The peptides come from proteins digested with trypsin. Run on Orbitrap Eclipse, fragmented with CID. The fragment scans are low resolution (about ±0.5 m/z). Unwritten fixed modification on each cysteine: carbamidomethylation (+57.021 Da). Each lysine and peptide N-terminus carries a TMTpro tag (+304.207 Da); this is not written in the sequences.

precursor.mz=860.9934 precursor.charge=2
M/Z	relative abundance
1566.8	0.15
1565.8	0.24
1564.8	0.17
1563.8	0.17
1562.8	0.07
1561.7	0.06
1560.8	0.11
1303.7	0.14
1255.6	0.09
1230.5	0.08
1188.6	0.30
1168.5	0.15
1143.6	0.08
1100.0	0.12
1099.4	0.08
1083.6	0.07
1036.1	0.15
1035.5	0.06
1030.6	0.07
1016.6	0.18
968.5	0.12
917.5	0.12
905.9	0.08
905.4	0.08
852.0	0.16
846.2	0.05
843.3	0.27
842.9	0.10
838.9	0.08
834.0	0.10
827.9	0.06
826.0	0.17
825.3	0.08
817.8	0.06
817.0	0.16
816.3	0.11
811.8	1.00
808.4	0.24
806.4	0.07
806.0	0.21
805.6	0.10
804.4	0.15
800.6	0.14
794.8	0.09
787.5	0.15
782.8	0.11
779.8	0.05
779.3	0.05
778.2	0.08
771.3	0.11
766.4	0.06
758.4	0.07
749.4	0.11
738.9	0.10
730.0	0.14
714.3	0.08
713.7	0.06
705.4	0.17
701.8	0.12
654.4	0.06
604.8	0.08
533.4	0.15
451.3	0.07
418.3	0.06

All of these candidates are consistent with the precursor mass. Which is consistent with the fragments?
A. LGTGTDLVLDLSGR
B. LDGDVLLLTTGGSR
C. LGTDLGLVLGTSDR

Which one? B, LDGDVLLLTTGGSR. Matched b and y ion counts: 2 for A, 10 for B and 5 for C.

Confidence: 0.99
Marked peaks:
* 1016.6 = y10
* 1188.6 = y12
* 1303.7 = y13
* 418.3 = b1
* 533.4 = b2
* 705.4 = b4
* 1030.6 = b7
* 1143.6 = b8
* 804.4 = b5 or y8
* 917.5 = b6 or y9
* 852.0 = precursor-18^2